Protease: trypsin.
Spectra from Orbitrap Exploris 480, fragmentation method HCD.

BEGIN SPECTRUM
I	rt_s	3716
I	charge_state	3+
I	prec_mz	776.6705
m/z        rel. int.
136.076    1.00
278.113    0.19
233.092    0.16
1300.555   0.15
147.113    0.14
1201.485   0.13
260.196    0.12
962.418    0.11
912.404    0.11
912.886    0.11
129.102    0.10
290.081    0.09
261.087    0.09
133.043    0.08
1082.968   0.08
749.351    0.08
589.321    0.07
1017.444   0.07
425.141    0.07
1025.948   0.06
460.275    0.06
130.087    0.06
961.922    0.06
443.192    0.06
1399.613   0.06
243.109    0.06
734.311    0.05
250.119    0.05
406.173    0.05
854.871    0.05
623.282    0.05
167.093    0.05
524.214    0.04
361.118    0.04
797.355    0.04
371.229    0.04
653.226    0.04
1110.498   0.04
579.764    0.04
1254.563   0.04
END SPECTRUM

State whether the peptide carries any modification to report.
Yes, the peptide is modified: carbamidomethylation on H7, carbamidomethylation on C10 and carbamidomethylation on C13.

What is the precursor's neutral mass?
2326.990 Da; that is (m/z − 1.00728) times 3.

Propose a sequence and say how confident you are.
YNQVDDH[Carbamidomethyl]VVC[Carbamidomethyl]EYC[Carbamidomethyl]EAEIK (0.85) / something unlisted (0.15)

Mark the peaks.
129.102	y1-H2O
130.087	y1-NH3
133.043	C(cam) immonium
136.076	Y immonium
147.113	y1
243.109	internal NQ
250.119	a2
260.196	y2
261.087	b2-NH3
278.113	b2
290.081	internal C[Carbamidomethyl]E
361.118	internal C[Carbamidomethyl]EA
371.229	y3-H2O
406.173	b3
425.141	internal DDH[Carbamidomethyl]
460.275	y4
524.214	internal VDDH[Carbamidomethyl]
589.321	y5
749.351	y6
797.355	y12++
854.871	y13++
912.404	y7
961.922	y15++
962.418	y15++ M+1
1025.948	y16++
1082.968	y17++
1201.485	y9
1300.555	y10
1399.613	y11

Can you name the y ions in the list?
y1, y2, y4, y5, y6, y7, y9, y10, y11, y12, y13, y15, y16 and y17.

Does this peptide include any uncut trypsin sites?
None present.

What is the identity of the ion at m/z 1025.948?
It is y16++ at m/z 1025.948: the last 16 residues (QVDDHVVCEYCEAEIK), charge 2+.

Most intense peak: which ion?
The ion Y immonium accounts for m/z 136.076: the immonium ion of tyrosine.